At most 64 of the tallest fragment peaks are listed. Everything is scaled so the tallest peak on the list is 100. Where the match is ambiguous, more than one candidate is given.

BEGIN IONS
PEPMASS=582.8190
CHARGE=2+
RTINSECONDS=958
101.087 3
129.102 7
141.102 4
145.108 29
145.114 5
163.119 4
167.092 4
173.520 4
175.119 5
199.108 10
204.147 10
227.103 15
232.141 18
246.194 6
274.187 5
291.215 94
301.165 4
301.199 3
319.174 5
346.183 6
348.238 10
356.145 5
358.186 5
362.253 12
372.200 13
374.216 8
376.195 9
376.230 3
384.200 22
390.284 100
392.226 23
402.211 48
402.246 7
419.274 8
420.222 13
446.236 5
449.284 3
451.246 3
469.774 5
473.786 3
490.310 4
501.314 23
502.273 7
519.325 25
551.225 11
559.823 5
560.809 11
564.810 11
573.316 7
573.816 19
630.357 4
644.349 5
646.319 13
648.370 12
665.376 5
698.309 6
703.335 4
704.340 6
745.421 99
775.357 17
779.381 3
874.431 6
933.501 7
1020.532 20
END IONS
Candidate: (itraq4)-SSTPEEVK(itraq4)
Match confidence: confident
PTMs: an iTRAQ 4-plex tag on the N-terminus and an iTRAQ 4-plex tag on K8 | Elemental formula: C44[13C]6H85N11[15N]2O18 | Precursor error: -3.7 ppm | Intensity explained: 69% | Backbone bonds with an ion: 7 of 7 | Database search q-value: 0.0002 | Organism: Homo sapiens | Measured neutral mass: 1163.623 Da
Peak assignments:
* 390.284 = y2
* 745.421 = y5
* 291.215 = y1
* 402.211 = b3-H2O
* 145.108 = whole tag
* 519.325 = y3
* 392.226 = a3
* 501.314 = y3-H2O
* 573.816 = p-H2O²⁺
* 232.141 = b1
* 775.357 = b6
* 227.103 = int PE
* 420.222 = b3
* 646.319 = b5
* 648.370 = y4
* 204.147 = a1
* 199.108 = int TP
* 933.501 = y7
* 874.431 = b7
* 319.174 = b2
* 356.145 = int PEE
* 274.187 = y1-NH3
* 630.357 = y4-H2O
* 301.165 = b2-H2O

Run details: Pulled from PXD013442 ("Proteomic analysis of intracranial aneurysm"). The sample analysed here came from Homo sapiens. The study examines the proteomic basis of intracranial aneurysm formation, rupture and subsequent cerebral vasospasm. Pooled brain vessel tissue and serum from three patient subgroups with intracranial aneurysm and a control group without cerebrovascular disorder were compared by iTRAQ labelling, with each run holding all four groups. Sample conditions: material: brain vessel tissue; groups in itraq mix: control and three intracranial aneurysm subgroups (pooled). Peptides were produced with trypsin as the protease. Mass spectrometer: LTQ Orbitrap. Fragmentation method: HCD.